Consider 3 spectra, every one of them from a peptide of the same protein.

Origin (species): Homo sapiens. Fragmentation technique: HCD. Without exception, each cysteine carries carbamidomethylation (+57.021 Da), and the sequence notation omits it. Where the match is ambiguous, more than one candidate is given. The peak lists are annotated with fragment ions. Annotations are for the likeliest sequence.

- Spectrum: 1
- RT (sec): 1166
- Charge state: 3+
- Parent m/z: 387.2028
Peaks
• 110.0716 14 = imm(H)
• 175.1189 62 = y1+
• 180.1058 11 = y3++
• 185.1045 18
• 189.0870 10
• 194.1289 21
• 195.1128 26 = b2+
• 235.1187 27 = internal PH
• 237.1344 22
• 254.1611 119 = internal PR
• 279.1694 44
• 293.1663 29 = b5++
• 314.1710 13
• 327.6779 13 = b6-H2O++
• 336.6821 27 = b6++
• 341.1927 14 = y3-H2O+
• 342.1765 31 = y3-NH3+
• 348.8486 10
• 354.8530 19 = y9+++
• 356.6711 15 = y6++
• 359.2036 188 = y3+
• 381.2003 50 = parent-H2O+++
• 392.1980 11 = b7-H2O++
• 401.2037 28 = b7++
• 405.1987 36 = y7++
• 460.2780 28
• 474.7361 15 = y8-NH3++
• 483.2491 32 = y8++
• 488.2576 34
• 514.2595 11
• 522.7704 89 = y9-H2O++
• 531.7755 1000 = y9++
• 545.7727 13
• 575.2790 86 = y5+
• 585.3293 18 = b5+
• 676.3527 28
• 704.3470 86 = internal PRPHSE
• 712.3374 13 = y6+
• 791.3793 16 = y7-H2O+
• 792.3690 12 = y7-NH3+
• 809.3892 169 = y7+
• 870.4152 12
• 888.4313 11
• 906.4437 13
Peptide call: PPRPHSEPSR - 99%

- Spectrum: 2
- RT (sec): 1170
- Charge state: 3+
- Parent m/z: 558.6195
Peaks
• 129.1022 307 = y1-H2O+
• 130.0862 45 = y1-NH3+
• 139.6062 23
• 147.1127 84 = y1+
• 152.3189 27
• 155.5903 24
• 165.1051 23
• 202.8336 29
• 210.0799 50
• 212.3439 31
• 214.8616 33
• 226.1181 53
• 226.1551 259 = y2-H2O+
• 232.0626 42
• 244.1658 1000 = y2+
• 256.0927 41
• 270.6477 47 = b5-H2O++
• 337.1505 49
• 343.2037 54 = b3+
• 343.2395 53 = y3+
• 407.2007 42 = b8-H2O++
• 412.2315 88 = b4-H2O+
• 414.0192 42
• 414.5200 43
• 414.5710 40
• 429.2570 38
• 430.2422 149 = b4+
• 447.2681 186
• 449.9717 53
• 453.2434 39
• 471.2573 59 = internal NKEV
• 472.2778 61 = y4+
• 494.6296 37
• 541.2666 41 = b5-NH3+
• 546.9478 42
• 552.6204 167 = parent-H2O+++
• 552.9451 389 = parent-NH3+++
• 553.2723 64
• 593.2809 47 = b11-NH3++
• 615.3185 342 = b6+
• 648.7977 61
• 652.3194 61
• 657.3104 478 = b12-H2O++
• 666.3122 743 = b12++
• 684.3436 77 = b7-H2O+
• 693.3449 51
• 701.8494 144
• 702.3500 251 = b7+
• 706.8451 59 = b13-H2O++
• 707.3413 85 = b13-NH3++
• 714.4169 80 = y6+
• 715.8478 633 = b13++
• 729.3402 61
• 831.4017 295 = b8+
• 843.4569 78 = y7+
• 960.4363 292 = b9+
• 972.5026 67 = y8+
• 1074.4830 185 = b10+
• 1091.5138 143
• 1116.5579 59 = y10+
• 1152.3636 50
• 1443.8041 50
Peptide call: RVSSQGSEENKEVPK - 99%

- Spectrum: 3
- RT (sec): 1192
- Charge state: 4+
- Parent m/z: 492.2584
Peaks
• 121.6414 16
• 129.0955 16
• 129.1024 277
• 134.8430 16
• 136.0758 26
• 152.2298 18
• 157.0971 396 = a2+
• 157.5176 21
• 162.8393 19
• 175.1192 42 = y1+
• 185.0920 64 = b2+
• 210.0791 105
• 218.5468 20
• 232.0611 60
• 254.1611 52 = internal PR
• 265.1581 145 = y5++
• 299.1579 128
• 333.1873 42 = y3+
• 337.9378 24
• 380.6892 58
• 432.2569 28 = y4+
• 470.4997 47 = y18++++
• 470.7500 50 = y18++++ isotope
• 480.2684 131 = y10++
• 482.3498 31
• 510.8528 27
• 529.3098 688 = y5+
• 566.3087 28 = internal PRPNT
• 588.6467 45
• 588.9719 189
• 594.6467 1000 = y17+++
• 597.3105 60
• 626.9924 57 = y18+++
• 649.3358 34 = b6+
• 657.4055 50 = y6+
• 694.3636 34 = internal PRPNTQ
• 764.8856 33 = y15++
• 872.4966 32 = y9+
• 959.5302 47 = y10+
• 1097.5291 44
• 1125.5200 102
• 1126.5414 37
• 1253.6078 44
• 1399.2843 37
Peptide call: SPPRPNTQESGSAKPVSAR - 99%

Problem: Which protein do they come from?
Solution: Uncharacterized protein C4orf17 (C4orf17, Q53FE4).

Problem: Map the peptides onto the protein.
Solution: PPRPHSEPSR (107-116), RVSSQGSEENKEVPK (279-293), SPPRPNTQESGSAKPVSAR (321-339).

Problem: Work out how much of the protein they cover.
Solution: 44 out of 359 residues (12%).